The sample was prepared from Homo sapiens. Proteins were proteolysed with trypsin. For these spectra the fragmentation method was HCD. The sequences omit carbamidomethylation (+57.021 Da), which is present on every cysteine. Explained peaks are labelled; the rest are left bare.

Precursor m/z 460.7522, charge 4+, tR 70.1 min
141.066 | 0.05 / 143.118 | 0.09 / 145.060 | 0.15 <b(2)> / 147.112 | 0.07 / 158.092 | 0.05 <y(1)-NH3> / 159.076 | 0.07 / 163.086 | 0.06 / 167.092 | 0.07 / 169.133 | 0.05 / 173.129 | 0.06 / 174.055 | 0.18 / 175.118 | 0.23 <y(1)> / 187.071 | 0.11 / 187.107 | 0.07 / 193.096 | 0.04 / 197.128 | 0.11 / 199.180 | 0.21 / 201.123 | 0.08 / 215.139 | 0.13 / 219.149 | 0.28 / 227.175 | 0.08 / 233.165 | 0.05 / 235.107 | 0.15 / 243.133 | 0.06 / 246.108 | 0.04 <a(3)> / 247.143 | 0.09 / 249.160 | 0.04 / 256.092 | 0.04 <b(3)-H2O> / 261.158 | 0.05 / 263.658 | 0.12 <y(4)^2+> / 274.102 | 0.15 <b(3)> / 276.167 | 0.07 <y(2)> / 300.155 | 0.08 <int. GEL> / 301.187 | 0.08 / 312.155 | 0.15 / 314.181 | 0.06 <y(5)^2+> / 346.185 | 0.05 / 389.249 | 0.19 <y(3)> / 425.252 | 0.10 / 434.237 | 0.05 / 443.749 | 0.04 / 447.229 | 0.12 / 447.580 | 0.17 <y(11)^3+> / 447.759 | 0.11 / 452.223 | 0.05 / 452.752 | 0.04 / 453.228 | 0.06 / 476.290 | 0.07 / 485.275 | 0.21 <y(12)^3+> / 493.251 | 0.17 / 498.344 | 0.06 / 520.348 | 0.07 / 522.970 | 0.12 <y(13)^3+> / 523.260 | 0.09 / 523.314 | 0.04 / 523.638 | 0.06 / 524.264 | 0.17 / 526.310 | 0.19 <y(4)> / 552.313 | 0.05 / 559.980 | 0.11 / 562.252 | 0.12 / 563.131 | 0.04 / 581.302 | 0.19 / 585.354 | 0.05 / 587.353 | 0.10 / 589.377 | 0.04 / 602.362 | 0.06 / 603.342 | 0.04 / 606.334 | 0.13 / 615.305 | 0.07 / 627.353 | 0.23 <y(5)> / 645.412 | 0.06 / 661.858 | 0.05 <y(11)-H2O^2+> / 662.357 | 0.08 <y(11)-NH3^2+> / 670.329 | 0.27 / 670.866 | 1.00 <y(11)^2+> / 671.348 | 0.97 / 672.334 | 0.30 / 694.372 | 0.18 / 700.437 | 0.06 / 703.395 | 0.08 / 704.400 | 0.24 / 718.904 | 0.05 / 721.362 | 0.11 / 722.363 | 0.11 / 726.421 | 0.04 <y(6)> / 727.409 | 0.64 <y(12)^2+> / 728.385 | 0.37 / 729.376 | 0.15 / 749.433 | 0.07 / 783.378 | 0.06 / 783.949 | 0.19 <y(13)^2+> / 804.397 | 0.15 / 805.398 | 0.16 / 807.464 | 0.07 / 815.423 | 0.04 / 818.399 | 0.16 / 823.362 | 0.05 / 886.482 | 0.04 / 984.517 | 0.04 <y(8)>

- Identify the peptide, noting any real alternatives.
  SGELISLREEVTHLTR
Estimated confidence: 0.99

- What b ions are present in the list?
  b2 and b3.